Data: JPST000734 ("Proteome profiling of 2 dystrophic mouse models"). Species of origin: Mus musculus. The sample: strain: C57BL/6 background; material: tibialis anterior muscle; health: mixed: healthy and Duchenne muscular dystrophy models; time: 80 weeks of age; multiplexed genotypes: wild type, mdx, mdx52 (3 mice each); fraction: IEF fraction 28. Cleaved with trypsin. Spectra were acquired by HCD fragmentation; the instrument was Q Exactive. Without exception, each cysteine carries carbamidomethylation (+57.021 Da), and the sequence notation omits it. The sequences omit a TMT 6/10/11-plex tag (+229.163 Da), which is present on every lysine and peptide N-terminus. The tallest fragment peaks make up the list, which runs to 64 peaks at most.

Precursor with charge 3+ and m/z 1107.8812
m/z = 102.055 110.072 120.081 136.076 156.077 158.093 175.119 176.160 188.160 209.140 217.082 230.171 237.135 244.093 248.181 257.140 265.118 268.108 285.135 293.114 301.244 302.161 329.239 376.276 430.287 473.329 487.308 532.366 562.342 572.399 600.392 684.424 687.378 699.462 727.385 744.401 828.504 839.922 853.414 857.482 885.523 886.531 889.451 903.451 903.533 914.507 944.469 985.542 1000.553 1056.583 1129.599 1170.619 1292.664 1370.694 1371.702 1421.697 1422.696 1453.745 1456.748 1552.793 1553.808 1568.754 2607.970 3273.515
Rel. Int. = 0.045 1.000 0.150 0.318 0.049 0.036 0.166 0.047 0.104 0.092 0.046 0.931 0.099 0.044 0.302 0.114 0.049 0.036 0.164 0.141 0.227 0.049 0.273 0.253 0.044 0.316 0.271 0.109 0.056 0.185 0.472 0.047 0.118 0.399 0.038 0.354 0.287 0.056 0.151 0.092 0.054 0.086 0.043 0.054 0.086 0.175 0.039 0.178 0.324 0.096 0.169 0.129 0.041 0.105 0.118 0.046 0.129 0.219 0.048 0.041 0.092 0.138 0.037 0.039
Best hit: VTGLVEGN[Deamidated]EYEFHVM[Oxidation]AENAAGIGPASGISR
Confidence in the match: 99%
Elemental formula: C141[13C]4H226N37[15N]O49S
Bond coverage: 21 of 29
Interpreted peaks: 175.119: y1, 687.378: y7, 744.401: y8, 857.482: y9, 914.507: y10, 985.542: y11, 1056.583: y12, 1170.619: y13, 1370.694: y15, 329.239: b1, 430.287: b2, 487.308: b3, 600.392: b4, 699.462: b5, 828.504: b6, 885.523: b7, 1000.553: b8, 1129.599: b9, 1292.664: b10, 1421.697: b11, 853.414: b13^2+, 158.093: y1-17, 1453.745: y16-64, 301.244: a1, 572.399: a4, 209.140: int HV-28, 237.135: int HV, 244.093: int EN, 257.140: int FH-28, 265.118: int EY-28, 285.135: int FH, 293.114: int EY, 102.055: E immonium, 110.072: H immonium, 120.081: F immonium, 136.076: Y immonium, 230.171: whole tag, 1371.702: y15 isotope